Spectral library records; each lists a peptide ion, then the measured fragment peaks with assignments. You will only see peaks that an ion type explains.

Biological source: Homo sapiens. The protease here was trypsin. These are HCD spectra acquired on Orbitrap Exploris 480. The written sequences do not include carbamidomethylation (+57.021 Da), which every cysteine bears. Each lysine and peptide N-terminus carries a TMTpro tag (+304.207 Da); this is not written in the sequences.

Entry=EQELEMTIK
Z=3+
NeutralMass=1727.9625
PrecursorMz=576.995
       m/z       相対強度         帰属
--------------------------------
  451.3198        100         y1
  691.3582         62         b3
  434.2569         30         b1
  564.4038         25         y2
  305.2144         23  whole tag
  933.4841         22         b5
  562.3156         21         b2
  804.4417         17         b4
  665.4520         12         y3
  243.1338          9    int(EL)
  663.3654          7         a3
  187.1441          6 int(TI-CO)
  197.1285          6 int(TI-H2O)
  215.1388          5    int(TI)
  796.4940          5         y4
  233.0954          4    int(MT)
  215.0848          4 int(MT-H2O)
  776.4471          4         a4
  905.4888          3         a5
  406.2616          3         a1
Est. probability: 99%

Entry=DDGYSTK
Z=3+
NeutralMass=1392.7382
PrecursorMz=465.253
       m/z       相対強度         帰属
--------------------------------
  136.0755        100 immonium Y
  592.2888         53         b3
  451.3192         35         y1
  535.2676         24         b2
  552.3669         13         y2
  727.3572         12         a4
  420.2407          9         b1
  639.3988          9         y3
  755.3522          7         b4
  305.2141          6  whole tag
  161.0918          5 int(ST-CO)
  824.3735          3     b5-H2O
  171.0762          2 int(ST-H2O)
  276.6870          2       y2²⁺
  564.2939          2         a3
  189.0867          2    int(ST)
  311.1978          1   y3-H2O²⁺
  534.3563          1     y2-H2O
Est. probability: 99%